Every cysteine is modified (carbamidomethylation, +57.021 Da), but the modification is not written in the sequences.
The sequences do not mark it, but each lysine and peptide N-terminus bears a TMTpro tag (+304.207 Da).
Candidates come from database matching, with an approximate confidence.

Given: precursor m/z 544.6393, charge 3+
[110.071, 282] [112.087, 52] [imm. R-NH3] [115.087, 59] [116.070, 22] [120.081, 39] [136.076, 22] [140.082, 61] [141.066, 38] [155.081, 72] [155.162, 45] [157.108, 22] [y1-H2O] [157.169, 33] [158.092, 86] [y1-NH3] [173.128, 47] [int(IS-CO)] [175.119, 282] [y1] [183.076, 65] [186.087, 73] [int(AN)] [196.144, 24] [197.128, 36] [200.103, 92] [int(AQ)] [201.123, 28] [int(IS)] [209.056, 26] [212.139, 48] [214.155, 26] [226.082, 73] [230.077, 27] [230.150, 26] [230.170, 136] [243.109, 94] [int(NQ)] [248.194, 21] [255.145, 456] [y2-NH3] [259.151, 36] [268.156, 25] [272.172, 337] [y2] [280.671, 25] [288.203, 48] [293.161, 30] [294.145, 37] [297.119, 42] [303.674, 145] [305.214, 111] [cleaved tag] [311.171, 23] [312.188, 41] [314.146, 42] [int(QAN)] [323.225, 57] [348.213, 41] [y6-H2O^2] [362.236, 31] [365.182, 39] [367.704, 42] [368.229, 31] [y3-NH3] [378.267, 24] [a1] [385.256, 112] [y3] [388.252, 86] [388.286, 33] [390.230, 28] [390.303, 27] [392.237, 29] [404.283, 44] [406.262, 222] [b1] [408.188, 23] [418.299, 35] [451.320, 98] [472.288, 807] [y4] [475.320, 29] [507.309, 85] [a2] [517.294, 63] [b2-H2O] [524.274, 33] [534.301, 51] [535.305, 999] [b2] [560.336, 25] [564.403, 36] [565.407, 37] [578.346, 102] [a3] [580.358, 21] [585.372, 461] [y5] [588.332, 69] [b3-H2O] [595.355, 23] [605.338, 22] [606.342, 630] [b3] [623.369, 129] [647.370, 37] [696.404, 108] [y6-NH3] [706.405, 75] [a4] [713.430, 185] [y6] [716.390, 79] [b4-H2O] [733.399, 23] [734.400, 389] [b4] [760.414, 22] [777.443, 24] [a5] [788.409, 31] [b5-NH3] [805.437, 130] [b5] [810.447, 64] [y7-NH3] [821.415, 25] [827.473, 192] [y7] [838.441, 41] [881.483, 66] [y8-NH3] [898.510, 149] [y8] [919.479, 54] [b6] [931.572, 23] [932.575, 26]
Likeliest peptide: TEAQANQISLPR
How sure: near certain, 99%
Formula: C63[13C]7H119N19[15N]2O23
Calculated mass: 1630.8963 Da
Precursor mass error: -0.2 ppm
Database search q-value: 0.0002
From protein: COMM domain-containing protein 9 (COMMD9, Q9P000)
Location: 111-122
Species: Homo sapiens
Measured neutral mass: 1630.896 Da
Order taken from the database: none

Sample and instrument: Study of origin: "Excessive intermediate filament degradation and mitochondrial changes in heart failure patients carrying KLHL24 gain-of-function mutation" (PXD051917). The sample originates from Homo sapiens. Cleaved with trypsin. Setup: Orbitrap Exploris 480, HCD.